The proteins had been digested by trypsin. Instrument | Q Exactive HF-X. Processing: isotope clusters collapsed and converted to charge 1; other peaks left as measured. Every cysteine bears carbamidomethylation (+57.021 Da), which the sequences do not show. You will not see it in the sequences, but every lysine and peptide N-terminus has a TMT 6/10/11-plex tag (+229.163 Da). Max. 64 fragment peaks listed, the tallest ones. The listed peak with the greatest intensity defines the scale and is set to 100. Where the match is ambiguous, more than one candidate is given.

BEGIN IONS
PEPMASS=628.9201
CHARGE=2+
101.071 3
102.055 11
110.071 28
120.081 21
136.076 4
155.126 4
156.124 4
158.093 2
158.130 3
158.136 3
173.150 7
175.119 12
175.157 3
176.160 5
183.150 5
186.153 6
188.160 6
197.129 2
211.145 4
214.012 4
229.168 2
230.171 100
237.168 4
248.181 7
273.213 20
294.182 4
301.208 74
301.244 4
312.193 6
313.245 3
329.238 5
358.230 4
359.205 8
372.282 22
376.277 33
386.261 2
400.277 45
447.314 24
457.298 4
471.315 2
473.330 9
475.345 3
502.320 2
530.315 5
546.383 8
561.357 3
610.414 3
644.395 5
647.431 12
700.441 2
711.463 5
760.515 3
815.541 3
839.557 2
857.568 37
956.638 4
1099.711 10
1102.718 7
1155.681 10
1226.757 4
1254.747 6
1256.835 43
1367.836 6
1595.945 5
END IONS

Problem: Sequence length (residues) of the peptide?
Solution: 8 amino acid residues.

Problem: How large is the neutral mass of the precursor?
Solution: Applying (m/z − 1.00728) × 2 yields 1255.826 Da.

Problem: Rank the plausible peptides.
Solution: AVPLTVAK
Chance of being right: 99%

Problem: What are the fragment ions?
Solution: internal PL-CO 183.150; internal VP 197.129; internal PL 211.145; cleaved tag 230.171; a1+ 273.213; internal PLT-H2O 294.182; b1+ 301.208; internal PLT 312.193; a2+ 372.282; y1+ 376.277; b2+ 400.277; y2+ 447.314; y3+ 546.383; b4+ 610.414; y4+ 647.431; b5+ 711.463; y5+ 760.515; y6-H2O+ 839.557; y6+ 857.568; y7+ 956.638; parent+ 1256.835

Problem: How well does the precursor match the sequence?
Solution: The error is -1.0 ppm relative to the theoretical m/z of 628.9208.

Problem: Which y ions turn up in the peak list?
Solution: y1, y2, y3, y4, y5, y6 and y7.